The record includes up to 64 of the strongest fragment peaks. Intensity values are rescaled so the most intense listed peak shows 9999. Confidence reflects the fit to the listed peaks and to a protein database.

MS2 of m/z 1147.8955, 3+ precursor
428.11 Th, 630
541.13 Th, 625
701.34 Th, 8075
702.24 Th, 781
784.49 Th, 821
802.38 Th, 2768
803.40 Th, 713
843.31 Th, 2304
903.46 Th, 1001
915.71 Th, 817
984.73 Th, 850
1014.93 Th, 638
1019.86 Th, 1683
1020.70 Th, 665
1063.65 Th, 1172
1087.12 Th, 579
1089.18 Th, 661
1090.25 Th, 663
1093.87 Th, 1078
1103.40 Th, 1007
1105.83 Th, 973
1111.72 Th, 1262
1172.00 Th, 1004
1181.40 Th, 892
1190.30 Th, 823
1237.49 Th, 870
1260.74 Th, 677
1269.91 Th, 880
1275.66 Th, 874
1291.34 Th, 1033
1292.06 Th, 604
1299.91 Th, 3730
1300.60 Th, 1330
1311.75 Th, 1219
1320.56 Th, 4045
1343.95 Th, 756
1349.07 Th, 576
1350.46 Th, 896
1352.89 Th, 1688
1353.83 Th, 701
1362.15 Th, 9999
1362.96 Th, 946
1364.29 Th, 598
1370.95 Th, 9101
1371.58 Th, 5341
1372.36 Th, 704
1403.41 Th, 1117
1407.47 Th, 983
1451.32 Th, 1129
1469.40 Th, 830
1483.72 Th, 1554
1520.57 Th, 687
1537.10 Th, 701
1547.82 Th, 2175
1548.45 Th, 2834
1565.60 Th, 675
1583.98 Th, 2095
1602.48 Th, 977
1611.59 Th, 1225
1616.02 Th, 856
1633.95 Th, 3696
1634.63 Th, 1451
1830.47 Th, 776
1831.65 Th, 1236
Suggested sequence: (cam)-SAVLISSKPGC(cam)FVAGADINM(ox)LSSC(cam)TTPQEATR
Assignment confidence: moderate
Precursor neutral mass: 3440.665 Da
Identified fragments: 428.11 [b4]; 541.13 [b5]; 701.34 [y6]; 702.24 [y6+i]; 802.38 [y7]; 803.40 [y7+i]; 843.31 [b8]; 903.46 [y8]; 984.73 [y18^2]; 1019.86 [y19^2]; 1063.65 [y9]; 1103.40 [b21^2]; 1190.30 [b23^2]; 1237.49 [y11]; 1269.91 [b24^2]; 1299.91 [y24^2]; 1311.75 [b25-18^2]; 1320.56 [b25^2]; 1350.46 [y12]; 1362.15 [b26-18^2]; 1364.29 [y25^2]; 1370.95 [b26^2]; 1407.47 [y26^2]; 1451.32 [y27^2]; 1483.72 [b28^2]; 1548.45 [b29^2]; 1583.98 [b30^2]; 1611.59 [y14]; 1633.95 [b31^2]

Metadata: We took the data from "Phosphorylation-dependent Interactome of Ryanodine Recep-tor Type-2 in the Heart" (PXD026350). The sample is from Mus musculus. Conditions of this sample: material: heart ventricle lysate. The proteins were cleaved with trypsin. For these measurements the instrument was LTQ Orbitrap Discovery and fragmentation was done by CID. Low-resolution MS/MS; allow 0.5 m/z on fragment masses.